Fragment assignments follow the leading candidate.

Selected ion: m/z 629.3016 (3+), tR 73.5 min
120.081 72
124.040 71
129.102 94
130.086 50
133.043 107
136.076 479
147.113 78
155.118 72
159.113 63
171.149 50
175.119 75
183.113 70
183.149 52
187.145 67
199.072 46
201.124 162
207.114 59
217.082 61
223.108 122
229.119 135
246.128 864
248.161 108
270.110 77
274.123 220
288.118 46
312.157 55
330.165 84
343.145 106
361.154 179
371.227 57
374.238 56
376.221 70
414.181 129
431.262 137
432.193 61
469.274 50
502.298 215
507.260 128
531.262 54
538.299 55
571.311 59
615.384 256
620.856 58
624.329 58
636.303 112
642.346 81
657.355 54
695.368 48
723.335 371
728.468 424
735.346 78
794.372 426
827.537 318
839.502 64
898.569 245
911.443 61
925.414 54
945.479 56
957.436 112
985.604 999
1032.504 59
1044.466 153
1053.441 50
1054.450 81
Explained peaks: 147.11 y1 +K | 248.16 y2 +T | 376.22 y3 +Q | 507.26 y4 +M | 636.30 y5 +E | 723.34 y6 +S | 794.37 y7 +A | 957.44 y8 +Y | 1044.47 y9 +S | 229.12 b2 +VE | 330.17 b3 +T | 571.31 b6 +LGA | 642.35 b7 +A | 129.10 y1-H2O | 130.09 y1-NH3 | 312.16 b3-H2O | 695.37 b8-H2O | 911.44 b10-H2O | 201.12 a2 | 270.11 internal AES-H2O | 288.12 internal AES | 136.08 immonium Y
Best hit: VETLGAAAESYASEMQTK
Match confidence: 99%
Modified residues: none
Formula: C79H128N20O31S
Theoretical neutral mass: 1884.8775 Da
Precursor mass error: +2.9 ppm
Share of listed intensity explained: 33%
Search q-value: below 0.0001
Protein: Uncharacterized protein (TGME49_265840, S8G7H9)
Protein positions: 330-347
Probably co-isolated: C(cam)LSAVILAGNIK, charge 2, m/z 629.86; its peaks: 274.12 b2 | 361.15 b3 | 374.24 y3 | 431.26 y4 | 432.19 b4 | 502.30 y5 | 531.26 b5 | 615.38 y6 | 728.47 y7 | 827.54 y8 | 898.57 y9 | 985.60 y10

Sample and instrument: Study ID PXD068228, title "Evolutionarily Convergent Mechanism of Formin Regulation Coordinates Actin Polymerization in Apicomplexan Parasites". Source species: Toxoplasma gondii ME49. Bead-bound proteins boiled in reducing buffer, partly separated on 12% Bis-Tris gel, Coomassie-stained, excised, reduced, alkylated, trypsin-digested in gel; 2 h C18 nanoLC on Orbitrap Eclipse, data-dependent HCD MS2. Conditions of this sample: strain: ME49; extract: in-gel tryptic digest. Digestion protease: trypsin. The instrument in this experiment was Orbitrap Eclipse.